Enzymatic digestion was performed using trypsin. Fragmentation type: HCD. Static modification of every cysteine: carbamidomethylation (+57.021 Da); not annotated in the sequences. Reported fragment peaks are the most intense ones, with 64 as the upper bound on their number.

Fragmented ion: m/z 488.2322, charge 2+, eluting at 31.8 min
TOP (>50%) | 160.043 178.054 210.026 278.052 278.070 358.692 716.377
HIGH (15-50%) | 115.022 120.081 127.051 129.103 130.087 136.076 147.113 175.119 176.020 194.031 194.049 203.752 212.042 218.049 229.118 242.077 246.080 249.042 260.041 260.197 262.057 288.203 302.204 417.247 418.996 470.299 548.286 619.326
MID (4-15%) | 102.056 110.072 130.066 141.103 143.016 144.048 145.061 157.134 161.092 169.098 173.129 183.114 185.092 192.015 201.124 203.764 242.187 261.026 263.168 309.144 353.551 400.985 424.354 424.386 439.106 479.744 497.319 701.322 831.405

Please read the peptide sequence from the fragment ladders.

The precursor's neutral mass is 974.450 Da, given m/z 488.2322 and charge 2+.

y-ion ladder, read starting at the C-terminus, from H2O plus a proton (19.018):
y1 175.119: +156.101 = R
y2 288.203: +113.084 = L/I
y3 417.247: +129.044 = E
y4 548.286: +131.039 = M
y5 619.326: +71.040 = A
y6 716.377: +97.051 = P
y7 831.405: +115.028 = D
Going from the last y ion to the whole peptide (MH+): 144.05 = a gap consistent with G + S

Combined: <gap 144.05>DPAMELR. These steps give only the mass of each gap. I and L are not distinguished.

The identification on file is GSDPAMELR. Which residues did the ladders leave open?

Gap 144.05 -> GS (144.053)
The peptide's calculated mass is 974.449 Da.

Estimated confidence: 99%
Identified fragments: [(102.056, "immonium E"), (127.051, "b2-H2O"), (145.061, "b2"), (175.119, "y1"), (242.077, "b3-H2O"), (288.203, "y2"), (358.692, "y6++"), (417.247, "y3"), (548.286, "y4"), (619.326, "y5"), (716.377, "y6"), (831.405, "y7")]